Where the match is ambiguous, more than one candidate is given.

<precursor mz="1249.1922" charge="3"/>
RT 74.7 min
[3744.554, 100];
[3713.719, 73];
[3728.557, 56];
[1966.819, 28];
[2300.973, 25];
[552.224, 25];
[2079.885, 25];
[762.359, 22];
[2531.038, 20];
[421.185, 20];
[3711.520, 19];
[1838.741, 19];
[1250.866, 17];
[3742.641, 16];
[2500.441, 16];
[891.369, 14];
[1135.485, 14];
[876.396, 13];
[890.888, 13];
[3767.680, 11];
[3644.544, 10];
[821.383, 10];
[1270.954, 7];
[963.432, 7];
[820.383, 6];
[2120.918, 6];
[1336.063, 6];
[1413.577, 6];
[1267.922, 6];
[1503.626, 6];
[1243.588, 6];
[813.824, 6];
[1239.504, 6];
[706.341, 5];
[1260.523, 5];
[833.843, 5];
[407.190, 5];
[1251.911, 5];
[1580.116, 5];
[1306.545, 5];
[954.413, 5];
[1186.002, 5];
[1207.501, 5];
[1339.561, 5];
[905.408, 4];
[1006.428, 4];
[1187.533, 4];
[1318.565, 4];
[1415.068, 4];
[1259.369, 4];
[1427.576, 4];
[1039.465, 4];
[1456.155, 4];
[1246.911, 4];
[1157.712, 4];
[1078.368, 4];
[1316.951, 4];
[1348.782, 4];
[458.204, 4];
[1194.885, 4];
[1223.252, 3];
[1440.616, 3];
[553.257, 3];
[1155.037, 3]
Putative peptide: VYGSAIDNTM(+15.99)FC(+57.02)AGYLQGGVDSC(+57.02)QGDSGGPLMC(+57.02)NK
How sure: 99%
Modified residues: oxidation on M10, carbamidomethylation on C12, carbamidomethylation on C23 and carbamidomethylation on C33 | Monoisotopic mass: 3744.5623 Da | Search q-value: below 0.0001 | Precursor neutral mass: 3744.555 Da | Order not shown by the fragments: V1-S4, A5-D7, T9-M10, A13-G14, G19-V20, D21-Q24, G25-D26, P30-L31, C33-K35
Ions assigned: 1966.819 = y19; 552.224 = y4; 2079.885 = y20; 762.359 = y6; 2531.038 = y24; 421.185 = y3; 1838.741 = y18; 891.369 = y17^2; 1135.485 = y11; 876.396 = y8; 963.432 = y9; 820.383 = b8; 2120.918 = b20; 1503.626 = b14; 706.341 = b7; 407.190 = b4; 1186.002 = y23^2; 1339.561 = y25^2

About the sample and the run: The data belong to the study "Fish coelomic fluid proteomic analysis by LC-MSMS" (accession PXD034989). Peptides were produced with trypsin as the protease. Data acquired on timsTOF Pro.